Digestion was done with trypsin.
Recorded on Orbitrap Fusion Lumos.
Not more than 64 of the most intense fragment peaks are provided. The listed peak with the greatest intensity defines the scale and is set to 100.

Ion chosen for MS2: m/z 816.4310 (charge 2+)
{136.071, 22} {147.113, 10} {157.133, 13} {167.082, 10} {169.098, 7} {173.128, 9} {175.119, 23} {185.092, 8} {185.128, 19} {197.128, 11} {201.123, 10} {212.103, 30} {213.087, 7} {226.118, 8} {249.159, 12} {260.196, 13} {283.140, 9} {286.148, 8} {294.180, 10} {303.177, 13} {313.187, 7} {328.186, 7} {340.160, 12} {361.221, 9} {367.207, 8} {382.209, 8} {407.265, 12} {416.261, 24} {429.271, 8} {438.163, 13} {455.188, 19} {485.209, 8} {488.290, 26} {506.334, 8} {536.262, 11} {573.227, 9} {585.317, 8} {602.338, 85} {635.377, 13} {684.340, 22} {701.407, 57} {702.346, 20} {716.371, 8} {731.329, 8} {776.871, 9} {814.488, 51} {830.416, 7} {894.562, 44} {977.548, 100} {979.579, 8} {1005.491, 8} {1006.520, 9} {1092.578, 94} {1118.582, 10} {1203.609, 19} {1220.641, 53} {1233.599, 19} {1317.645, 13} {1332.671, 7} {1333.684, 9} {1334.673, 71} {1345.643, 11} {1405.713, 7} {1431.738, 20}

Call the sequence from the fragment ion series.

The precursor at m/z 816.4310 with charge 2+ has a neutral mass of 1630.847 Da.

y fragments, read from the C-terminus, starting with one water and one proton (19.018):
y1 175.119: +156.101 = R
y2 303.177: +128.058 = Q
y3 416.261: +113.084 = L/I
y4 602.338: +186.077 = W
y5 701.407: +99.069 = V
y6 814.488: +113.081 = L/I
y7 977.548: +163.060 = Y
y8 1092.578: +115.030 = D
y9 1220.641: +128.063 = Q
y10 1334.673: +114.032 = N
y11 1431.738: +97.065 = P
Difference between MH+ and the last y ion: 200.12 = tentatively L/I + S, or T + V, order unknown

So far the sequence reads {200.12}PNQDYLVWLQR, with masses in place of the unread parts. Read L as L or I.

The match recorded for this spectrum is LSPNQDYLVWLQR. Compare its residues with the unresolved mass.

200.12 = LS (calculated 200.116)
The peptide's calculated mass is 1630.847 Da.

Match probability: 0.99
Matched peaks: {"y1": 175.119, "y2": 303.177, "y3": 416.261, "y4": 602.338, "y5": 701.407, "y6": 814.488, "y7": 977.548, "y8": 1092.578, "y9": 1220.641, "y10": 1334.673, "y11": 1431.738, "y11 2+": 716.371, "b2": 201.123, "y2-NH3": 286.148, "y4-NH3": 585.317, "y9-NH3": 1203.609, "y10-NH3": 1317.645, "a2": 173.128, "internal SP-H2O": 167.082, "internal SP": 185.092, "internal PN": 212.103, "internal PNQ": 340.160, "internal PNQD": 455.188, "internal PNQDYL": 731.329}